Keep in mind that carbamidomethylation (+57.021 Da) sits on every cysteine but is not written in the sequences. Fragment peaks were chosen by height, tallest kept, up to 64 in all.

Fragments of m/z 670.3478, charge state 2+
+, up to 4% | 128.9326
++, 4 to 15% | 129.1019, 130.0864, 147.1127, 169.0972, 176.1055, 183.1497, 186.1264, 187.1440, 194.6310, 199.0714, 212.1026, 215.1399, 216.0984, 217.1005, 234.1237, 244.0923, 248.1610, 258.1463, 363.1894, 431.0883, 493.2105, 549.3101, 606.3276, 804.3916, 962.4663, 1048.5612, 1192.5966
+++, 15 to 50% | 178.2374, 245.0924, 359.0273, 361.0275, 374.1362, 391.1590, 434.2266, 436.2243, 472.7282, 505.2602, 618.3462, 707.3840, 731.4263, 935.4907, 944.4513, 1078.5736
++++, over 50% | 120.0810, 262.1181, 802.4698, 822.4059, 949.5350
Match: FNEFALLAASEK
Probability correct: 0.99
Calculated monoisotopic mass: 1338.6820 Da | Mass error: -0.7 ppm | Matched intensity: 60% | Bond coverage: 9 of 11 | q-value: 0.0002 | Protein: Mediator of RNA polymerase II transcription subunit 24 (LOC113499709, A0A7E5W610) | Position in protein: 478-489 | Precursor neutral mass: 1338.681 Da | Residues whose order the peaks leave open: F1-N2, S10-E11
Peak labels:
  147.11 y1
  363.19 y3
  434.23 y4
  505.26 y5
  618.35 y6
  731.43 y7
  802.47 y8
  949.54 y9
  1078.57 y10
  262.12 b2
  391.16 b3
  129.10 y1-H2O
  130.09 y1-NH3
  258.15 y2-H2O
  245.09 b2-NH3
  374.14 b3-NH3
  234.12 a2
  216.10 internal NE-CO
  244.09 internal NE
  120.08 immonium F

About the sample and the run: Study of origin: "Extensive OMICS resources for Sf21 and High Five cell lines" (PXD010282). Species in the dataset: Spodoptera frugiperda and Trichoplusia ni. Sample details: strain: High Five; material: cells; extract: tryptic peptides, high pH reversed-phase prefractionated; method: MaxQuant Andromeda peak list, HCD FTMS. The digest was prepared with trypsin. Charge deconvolution was applied to those fragments whose charge was readable.